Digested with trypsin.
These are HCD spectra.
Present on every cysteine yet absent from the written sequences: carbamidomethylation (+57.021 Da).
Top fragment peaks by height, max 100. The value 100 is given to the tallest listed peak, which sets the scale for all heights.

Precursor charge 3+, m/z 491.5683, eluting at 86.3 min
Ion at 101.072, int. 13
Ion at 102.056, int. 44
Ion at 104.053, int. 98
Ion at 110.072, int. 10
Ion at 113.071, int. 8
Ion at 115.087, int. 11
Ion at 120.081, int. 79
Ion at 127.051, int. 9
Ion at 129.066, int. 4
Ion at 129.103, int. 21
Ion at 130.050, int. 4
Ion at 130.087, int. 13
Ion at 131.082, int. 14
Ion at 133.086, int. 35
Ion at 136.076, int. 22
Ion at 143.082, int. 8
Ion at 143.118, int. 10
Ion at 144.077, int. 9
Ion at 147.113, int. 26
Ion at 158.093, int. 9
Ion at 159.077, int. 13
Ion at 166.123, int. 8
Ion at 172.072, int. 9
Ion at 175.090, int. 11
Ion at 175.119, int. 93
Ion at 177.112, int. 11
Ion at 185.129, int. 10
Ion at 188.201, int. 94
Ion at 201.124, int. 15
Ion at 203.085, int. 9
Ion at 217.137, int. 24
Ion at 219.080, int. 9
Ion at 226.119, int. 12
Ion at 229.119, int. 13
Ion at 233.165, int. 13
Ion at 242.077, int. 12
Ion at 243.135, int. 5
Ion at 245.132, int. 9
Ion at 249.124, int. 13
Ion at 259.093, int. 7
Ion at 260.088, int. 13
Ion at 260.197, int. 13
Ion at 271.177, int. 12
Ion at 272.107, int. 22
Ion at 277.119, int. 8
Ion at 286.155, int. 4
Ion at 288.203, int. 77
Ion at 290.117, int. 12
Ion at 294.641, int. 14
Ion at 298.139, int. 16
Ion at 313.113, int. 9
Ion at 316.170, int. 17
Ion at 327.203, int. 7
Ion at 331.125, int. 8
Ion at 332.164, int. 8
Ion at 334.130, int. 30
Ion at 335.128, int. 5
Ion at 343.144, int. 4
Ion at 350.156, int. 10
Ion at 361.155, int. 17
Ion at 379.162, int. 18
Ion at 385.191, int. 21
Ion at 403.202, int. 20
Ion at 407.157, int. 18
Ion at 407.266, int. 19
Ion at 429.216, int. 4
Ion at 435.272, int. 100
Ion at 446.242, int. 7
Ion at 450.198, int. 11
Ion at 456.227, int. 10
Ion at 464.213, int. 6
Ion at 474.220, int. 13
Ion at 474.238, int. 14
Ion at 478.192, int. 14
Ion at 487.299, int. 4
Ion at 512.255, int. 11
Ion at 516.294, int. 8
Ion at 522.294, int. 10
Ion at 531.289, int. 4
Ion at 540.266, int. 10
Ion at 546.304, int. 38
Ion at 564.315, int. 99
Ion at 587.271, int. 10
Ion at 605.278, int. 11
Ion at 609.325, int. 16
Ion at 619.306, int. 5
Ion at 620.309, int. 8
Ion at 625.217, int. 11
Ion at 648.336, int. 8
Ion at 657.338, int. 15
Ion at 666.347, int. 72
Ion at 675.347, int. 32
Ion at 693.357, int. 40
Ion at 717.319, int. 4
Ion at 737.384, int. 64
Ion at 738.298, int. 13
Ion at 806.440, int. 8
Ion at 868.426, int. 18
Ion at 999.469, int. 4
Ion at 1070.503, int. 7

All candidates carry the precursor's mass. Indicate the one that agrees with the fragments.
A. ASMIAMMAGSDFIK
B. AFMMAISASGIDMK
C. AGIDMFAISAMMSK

(A)
Matched ions (b and y): 15 for A, 2 for B and 2 for C.

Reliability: 0.99
Annotated peaks: 147.113: y1, 260.197: y2, 407.266: y3, 522.294: y4, 609.325: y5, 666.347: y6, 737.384: y7, 868.426: y8, 999.469: y9, 1070.503: y10, 159.077: b2, 290.117: b3, 403.202: b4, 474.238: b5, 605.278: b6, 129.103: y1-H2O, 130.087: y1-NH3, 648.336: y6-H2O, 272.107: b3-H2O, 385.191: b4-H2O, 456.227: b5-H2O, 587.271: b6-H2O, 131.082: a2, 446.242: a5, 242.077: internal GSD-H2O, 260.088: internal GSD, 316.170: internal MIA, 331.125: internal AGSD, 332.164: internal SMI, 407.157: internal GSDF, 104.053: imm(M), 120.081: imm(F)